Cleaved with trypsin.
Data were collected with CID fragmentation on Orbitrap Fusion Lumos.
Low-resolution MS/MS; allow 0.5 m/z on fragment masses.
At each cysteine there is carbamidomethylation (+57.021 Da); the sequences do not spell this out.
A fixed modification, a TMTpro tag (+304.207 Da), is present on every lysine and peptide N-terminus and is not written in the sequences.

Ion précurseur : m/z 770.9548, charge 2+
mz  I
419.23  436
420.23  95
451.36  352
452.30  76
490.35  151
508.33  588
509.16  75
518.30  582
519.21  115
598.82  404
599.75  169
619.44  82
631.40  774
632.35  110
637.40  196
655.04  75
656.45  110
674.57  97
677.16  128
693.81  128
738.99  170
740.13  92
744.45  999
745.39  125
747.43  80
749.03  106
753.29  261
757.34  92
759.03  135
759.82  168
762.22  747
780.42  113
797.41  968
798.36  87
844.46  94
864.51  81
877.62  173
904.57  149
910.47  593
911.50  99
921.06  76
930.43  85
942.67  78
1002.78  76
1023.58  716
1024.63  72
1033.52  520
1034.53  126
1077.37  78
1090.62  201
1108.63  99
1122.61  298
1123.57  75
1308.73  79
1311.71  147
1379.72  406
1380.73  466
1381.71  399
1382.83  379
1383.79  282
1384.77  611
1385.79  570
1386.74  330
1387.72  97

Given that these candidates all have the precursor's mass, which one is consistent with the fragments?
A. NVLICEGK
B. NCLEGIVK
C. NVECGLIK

Selected: A, NVLICEGK.

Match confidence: high, 99%
Labelled peaks: b4 744.45; y4 797.41; b3 631.40; precursor-H2O++ 762.22; y6 1023.58; y5 910.47; y2 508.33; b2 518.30; b6 1033.52; b1 419.23; y1 451.36; y7 1122.61; b7 1090.62; y3 637.40; a2 or y2-H2O 490.35; b5 904.57; b6 isotope 1034.53; b4 isotope 745.39; b2 isotope 519.21; y4-NH3 780.42; b3 isotope 632.35; y5 isotope 911.50; b1 isotope 420.23; y4 isotope 798.36; y3-H2O 619.44; y1 isotope 452.30; y2 isotope 509.16; y7 isotope 1123.57; y6 isotope 1024.63